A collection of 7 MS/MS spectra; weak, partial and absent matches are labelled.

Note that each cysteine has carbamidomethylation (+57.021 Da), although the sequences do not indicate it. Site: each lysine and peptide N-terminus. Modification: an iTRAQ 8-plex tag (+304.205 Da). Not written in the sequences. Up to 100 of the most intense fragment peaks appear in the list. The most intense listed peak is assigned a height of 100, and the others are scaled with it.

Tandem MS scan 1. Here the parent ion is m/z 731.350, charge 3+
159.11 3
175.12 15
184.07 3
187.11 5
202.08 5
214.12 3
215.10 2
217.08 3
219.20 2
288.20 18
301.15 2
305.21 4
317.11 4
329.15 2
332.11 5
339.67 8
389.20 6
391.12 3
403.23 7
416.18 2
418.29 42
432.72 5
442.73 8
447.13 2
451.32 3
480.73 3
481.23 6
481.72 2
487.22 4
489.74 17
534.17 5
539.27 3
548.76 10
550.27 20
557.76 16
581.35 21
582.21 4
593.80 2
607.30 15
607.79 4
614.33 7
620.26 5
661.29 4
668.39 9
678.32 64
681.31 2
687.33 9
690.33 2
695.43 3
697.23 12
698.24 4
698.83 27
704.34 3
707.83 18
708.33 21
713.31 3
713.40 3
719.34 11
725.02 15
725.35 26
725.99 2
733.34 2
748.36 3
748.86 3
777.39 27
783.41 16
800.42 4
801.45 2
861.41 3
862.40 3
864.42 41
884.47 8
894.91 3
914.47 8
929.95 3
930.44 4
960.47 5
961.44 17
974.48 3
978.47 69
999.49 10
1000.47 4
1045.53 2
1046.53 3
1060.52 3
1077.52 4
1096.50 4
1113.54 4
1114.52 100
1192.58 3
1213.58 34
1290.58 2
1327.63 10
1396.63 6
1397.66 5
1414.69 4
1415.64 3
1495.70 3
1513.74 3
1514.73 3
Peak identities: 159.11 is SV-CO internal; 175.12 is y1; 184.07 is NS-H2O internal; 187.11 is SV internal; 202.08 is NS internal; 214.12 is VN internal; 215.10 is DV internal; 217.08 is DT internal; 288.20 is y2; 301.15 is VNS internal; 305.21 is cleaved tag; 329.15 is DVN internal; 332.11 is DTD internal; 339.67 is y5²⁺; 389.20 is y6²⁺; 403.23 is y3; 416.18 is DVNS internal; 418.29 is b1; 432.72 is y7²⁺; 480.73 is y8-H2O²⁺; 481.23 is y8-NH3²⁺; 489.74 is y8²⁺; 539.27 is y9²⁺; 550.27 is y4; 581.35 is b2; 614.33 is y5-CH4SO; 661.29 is y5-NH3; 668.39 is b3; 678.32 is y5; 725.02 is prec-H2O³⁺; 725.35 is prec-NH3³⁺; 777.39 is y6; 783.41 is b4; 800.42 is y7-CH4SO; 864.42 is y7; 884.47 is b5; 914.47 is y8-CH4SO; 961.44 is y8-NH3; 978.47 is y8; 999.49 is b6; 1060.52 is y9-NH3; 1096.50 is b7-H2O; 1114.52 is b7; 1213.58 is b8; 1327.63 is b9; 1513.74 is b11; 1514.73 is b11 M+1
Proposed peptide: IYSDTDDVNSVQM[+15.9949]DIR picked at isotope +1
Assignment confidence: high, 99%
Elemental formula: C84[13C]7H147N24[15N]O35S
Calculated mass: 2190.0417 Da
Cleavages seen: 15 of 15
Order not shown by the fragments: none

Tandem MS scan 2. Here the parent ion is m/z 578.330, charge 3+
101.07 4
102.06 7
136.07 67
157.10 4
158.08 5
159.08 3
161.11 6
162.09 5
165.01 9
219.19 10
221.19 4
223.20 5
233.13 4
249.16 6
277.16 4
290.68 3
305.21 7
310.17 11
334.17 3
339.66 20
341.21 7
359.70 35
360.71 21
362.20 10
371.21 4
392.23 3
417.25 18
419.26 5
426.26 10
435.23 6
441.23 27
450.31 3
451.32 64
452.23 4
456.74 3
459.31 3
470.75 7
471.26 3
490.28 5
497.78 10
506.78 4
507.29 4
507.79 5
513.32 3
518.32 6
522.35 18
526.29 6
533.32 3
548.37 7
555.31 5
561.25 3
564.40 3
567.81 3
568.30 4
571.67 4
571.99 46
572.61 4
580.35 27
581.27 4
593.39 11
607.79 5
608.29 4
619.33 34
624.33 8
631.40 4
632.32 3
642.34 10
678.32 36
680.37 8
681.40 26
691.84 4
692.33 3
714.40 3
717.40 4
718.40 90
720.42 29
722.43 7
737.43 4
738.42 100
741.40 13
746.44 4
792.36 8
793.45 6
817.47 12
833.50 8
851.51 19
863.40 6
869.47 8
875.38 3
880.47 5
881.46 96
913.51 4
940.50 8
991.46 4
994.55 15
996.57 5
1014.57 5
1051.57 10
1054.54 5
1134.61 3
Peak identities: 102.06 is immonium E; 136.07 is immonium Y; 159.08 is GT internal; 290.68 is y2²⁺; 305.21 is cleaved tag; 334.17 is YIG internal; 341.21 is y3²⁺; 360.71 is y4-H2O²⁺; 417.25 is y5-H2O²⁺; 419.26 is b1; 426.26 is y5²⁺; 451.32 is y1; 507.79 is y6²⁺; 571.99 is prec-H2O³⁺; 580.35 is y2; 619.33 is b3; 681.40 is y3; 718.40 is b4; 720.42 is y4-H2O; 738.42 is y4; 833.50 is y5-H2O; 851.51 is y5; 881.46 is b5; 994.55 is b6; 1014.57 is y6; 1051.57 is b7; 1134.61 is b8-H2O
Proposed peptide: NAQ[+0.9840]VYIGTEK picked at isotope +1
Assignment confidence: fairly high, 85%
Other possibilities: N[+0.9840]AQVYIGTEK picked at isotope +1 [very low, 5%]
Elemental formula: C63[13C]14H126N18[15N]2O24
Calculated mass: 1730.9664 Da
Cleavages seen: 8 of 9
Order not shown by the fragments: A2-Q3

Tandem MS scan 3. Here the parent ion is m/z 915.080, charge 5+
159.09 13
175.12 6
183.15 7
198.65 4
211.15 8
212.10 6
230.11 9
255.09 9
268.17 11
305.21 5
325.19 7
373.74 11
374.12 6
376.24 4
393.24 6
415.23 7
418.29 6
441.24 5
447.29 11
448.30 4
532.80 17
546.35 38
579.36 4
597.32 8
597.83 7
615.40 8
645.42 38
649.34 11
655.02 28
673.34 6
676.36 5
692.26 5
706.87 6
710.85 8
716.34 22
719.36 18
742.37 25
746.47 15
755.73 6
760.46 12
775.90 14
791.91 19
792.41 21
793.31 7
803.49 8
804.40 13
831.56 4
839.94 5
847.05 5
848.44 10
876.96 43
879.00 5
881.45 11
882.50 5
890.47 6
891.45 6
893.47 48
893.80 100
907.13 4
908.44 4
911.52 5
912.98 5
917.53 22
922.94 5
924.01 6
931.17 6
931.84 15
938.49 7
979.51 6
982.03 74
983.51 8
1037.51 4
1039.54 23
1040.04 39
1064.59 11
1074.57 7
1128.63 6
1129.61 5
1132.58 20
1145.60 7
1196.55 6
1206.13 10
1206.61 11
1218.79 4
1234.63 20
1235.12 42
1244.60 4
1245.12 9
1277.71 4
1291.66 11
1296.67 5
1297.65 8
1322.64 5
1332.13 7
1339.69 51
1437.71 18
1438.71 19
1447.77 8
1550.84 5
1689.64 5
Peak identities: 159.09 is immonium W; 175.12 is y1; 183.15 is LP-CO internal; 211.15 is LP internal; 212.10 is GAT-H2O internal; 230.11 is GAT internal; 268.17 is PLG internal; 305.21 is cleaved tag; 374.12 is EED internal; 415.23 is PLGF internal; 447.29 is b2; 546.35 is b3; 645.42 is b4; 649.34 is y8²⁺; 655.02 is y15³⁺; 706.87 is y9²⁺; 716.34 is PLGFWD internal; 742.37 is y10²⁺; 746.47 is b5; 791.91 is y11²⁺; 792.41 is y11²⁺ M+1; 803.49 is b6; 804.40 is y18³⁺; 839.94 is y12-NH3²⁺; 848.44 is y12²⁺; 876.96 is y13²⁺; 893.47 is y21³⁺; 893.80 is y21³⁺ M+1; 917.53 is b7; 931.17 is y22³⁺; 982.03 is y15²⁺; 1039.54 is y16²⁺; 1040.04 is y16²⁺ M+1; 1064.59 is b8; 1132.58 is y17²⁺; 1206.13 is y18²⁺; 1234.63 is y19²⁺; 1235.12 is y19²⁺ M+1; 1339.69 is y21²⁺; 1437.71 is b11; 1438.71 is b11 M+1
Proposed peptide: AAVVTGNFEEDIGATLPLGFWDPLGLVADGNQEKFDR picked at isotope +1
Assignment confidence: high, 99%
Elemental formula: C193[13C]14H317N51[15N]2O63
Calculated mass: 4569.3641 Da
Cleavages seen: 22 of 36
Order not shown by the fragments: A1-A2, E9-D11, I12-T15, P17-L18, P23-L24, G30-D36

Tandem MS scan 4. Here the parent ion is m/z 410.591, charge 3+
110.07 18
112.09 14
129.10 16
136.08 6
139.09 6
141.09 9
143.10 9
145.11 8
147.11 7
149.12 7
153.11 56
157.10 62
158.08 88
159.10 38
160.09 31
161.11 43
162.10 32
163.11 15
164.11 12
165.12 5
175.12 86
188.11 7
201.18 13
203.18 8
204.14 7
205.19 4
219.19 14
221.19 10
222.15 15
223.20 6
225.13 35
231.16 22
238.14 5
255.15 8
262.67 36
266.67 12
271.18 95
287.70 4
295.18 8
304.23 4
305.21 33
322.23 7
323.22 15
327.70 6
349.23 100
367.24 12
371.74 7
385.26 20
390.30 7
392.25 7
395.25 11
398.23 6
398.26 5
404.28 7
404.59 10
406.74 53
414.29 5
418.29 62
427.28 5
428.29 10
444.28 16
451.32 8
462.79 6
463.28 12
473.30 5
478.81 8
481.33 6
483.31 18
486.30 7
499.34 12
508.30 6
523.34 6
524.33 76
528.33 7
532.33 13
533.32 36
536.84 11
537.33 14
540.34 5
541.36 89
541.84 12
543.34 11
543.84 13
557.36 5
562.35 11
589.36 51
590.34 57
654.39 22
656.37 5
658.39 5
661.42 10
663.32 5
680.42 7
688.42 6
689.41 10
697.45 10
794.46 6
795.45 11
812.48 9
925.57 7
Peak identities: 112.09 is immonium R-NH3; 129.10 is GV-CO internal; 157.10 is GV internal; 175.12 is y1; 262.67 is y4-NH3²⁺; 271.18 is y4²⁺; 349.23 is y6²⁺; 367.24 is PLR internal; 390.30 is a1; 398.23 is y7-NH3²⁺; 404.59 is prec-H2O³⁺; 406.74 is y7²⁺; 418.29 is b1; 427.28 is y3-NH3; 523.34 is y4-H2O; 524.33 is y4-NH3; 528.33 is b7²⁺; 533.32 is b2; 541.36 is y4; 562.35 is a3; 590.34 is b3; 661.42 is a4; 680.42 is y6-NH3; 689.41 is b4; 697.45 is y6; 795.45 is y7-NH3; 812.48 is y7
Proposed peptide: IN[+0.9840]GVPLRR
Assignment confidence: fairly high, 95%
Elemental formula: C47[13C]7H96N17[15N]O14
Calculated mass: 1228.7559 Da
Cleavages seen: 5 of 7
Order not shown by the fragments: P5-R7

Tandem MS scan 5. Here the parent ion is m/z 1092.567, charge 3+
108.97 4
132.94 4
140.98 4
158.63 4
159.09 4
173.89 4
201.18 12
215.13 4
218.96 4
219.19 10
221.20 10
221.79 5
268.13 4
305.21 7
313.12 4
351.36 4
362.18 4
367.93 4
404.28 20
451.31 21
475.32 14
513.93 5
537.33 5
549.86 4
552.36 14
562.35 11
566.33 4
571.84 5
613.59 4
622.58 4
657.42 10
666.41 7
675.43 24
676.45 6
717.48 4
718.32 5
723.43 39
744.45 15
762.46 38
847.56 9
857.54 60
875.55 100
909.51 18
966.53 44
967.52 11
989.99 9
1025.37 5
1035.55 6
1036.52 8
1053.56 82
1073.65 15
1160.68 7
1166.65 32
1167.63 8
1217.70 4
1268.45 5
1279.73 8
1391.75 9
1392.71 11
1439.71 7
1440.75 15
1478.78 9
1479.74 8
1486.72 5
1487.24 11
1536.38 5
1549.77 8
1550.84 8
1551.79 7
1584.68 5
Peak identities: 159.09 is immonium W; 404.28 is b1; 451.31 is y1; 475.32 is b2; 552.36 is y2; 562.35 is b3; 657.42 is b4-H2O; 666.41 is y3; 675.43 is b4; 723.43 is y4; 744.45 is b5-H2O; 762.46 is b5; 847.56 is a6; 857.54 is b6-H2O; 875.55 is b6; 909.51 is y5; 966.53 is y6; 1035.55 is y7-H2O; 1036.52 is y7-NH3; 1053.56 is y7; 1073.65 is b8; 1160.68 is b9; 1166.65 is y8; 1279.73 is y9; 1391.75 is b11; 1478.78 is b12
Proposed peptide: VASISLPTSCASAGTQCLISGWGNTK picked at isotope +1
Assignment confidence: medium, 80%
Other possibilities: VASISLPTSCASAGTQ[+0.9840]CLISGWGNTK [very low, 20%]
The 1 Da shift has two readings: isotope or deamidation.

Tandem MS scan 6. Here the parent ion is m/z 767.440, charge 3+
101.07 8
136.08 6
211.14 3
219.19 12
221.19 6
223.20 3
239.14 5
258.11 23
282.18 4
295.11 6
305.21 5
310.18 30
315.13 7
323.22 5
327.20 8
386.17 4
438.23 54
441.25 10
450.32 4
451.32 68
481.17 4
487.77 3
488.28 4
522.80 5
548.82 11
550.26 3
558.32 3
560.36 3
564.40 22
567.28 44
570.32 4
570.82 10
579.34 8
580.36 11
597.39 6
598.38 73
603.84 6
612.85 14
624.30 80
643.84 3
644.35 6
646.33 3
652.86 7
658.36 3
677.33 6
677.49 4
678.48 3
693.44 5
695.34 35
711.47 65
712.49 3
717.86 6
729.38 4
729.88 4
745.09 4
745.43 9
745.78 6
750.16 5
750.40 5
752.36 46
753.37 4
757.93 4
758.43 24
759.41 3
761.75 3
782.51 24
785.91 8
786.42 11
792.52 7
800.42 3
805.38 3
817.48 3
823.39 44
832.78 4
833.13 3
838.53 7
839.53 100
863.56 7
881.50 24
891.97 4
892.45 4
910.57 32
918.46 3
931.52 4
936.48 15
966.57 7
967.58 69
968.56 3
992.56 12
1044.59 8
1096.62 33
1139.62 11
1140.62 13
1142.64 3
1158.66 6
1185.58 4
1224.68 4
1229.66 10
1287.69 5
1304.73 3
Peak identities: 305.21 is cleaved tag; 441.25 is y5²⁺; 451.32 is y1; 598.38 is y2; 745.43 is prec-CH4SO³⁺; 817.48 is b5; 881.50 is y5; 931.52 is b7; 1044.59 is b8; 1287.69 is b10-NH3; 1304.73 is b10
Proposed peptide: ADLNVGGILM[+15.9949]LPEGFK picked at isotope +2
Assignment confidence: low, 40%

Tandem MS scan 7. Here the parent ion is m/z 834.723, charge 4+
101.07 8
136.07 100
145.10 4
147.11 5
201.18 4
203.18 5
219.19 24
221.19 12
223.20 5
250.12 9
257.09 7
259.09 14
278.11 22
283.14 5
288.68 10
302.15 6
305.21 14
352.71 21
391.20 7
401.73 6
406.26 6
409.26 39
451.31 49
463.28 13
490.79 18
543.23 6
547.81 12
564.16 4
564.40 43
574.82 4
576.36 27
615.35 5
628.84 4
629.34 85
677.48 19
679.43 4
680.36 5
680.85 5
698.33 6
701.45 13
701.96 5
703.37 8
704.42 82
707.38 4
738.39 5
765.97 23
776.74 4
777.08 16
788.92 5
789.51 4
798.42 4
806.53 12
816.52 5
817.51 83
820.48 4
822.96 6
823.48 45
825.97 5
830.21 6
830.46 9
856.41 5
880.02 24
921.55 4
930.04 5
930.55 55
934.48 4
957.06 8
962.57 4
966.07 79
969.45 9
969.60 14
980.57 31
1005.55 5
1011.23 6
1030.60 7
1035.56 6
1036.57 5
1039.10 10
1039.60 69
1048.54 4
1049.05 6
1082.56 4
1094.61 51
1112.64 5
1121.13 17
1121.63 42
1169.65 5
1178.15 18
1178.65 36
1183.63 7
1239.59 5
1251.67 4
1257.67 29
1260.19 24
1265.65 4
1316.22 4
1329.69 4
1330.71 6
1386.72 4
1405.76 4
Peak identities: 101.07 is immonium Q; 136.07 is immonium Y; 250.12 is YN-CO internal; 278.11 is YN internal; 305.21 is cleaved tag; 391.20 is IYN internal; 406.26 is b1; 451.31 is y1; 463.28 is b2; 564.40 is y2; 576.36 is b3; 677.48 is y3; 701.45 is y6²⁺; 704.42 is b4; 765.97 is y7²⁺; 789.51 is a5; 806.53 is y4; 817.51 is b5; 823.48 is y8²⁺; 830.21 is prec-NH3⁴⁺; 830.46 is prec-NH3⁴⁺ M+1; 880.02 is y9²⁺; 930.55 is y10²⁺; 957.06 is y11-H2O²⁺; 966.07 is y11²⁺; 980.57 is b6; 1030.60 is y12-H2O²⁺; 1039.60 is y12²⁺; 1094.61 is b7; 1121.13 is y13²⁺; 1121.63 is y13²⁺ M+1; 1169.65 is y14-NH3²⁺; 1178.15 is y14²⁺; 1178.65 is y14²⁺ M+1; 1183.63 is b15²⁺; 1257.67 is b8; 1316.22 is y16²⁺; 1329.69 is b17²⁺; 1386.72 is b9-H2O
Proposed peptide: TGIQIYNYFATLDEKYEILK picked at isotope +1
Assignment confidence: high, 99%
Elemental formula: C135[13C]21H244N33[15N]3O43
Calculated mass: 3333.8629 Da
Cleavages seen: 19 of 19
Order not shown by the fragments: none

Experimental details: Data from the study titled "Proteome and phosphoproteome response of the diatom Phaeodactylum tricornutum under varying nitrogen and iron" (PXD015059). The sample derives from Phaeodactylum tricornutum. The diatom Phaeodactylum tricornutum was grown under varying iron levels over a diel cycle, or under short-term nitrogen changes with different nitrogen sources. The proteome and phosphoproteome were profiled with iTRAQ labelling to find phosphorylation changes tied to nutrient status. Trypsin digestion, iTRAQ 8-plex labelling, fractionation, IMAC phosphopeptide enrichment for phospho runs, LC-MS/MS on LTQ Orbitrap Velos or Velos Pro. Cleavage enzyme: trypsin. Mass spectrometer: LTQ Orbitrap Velos.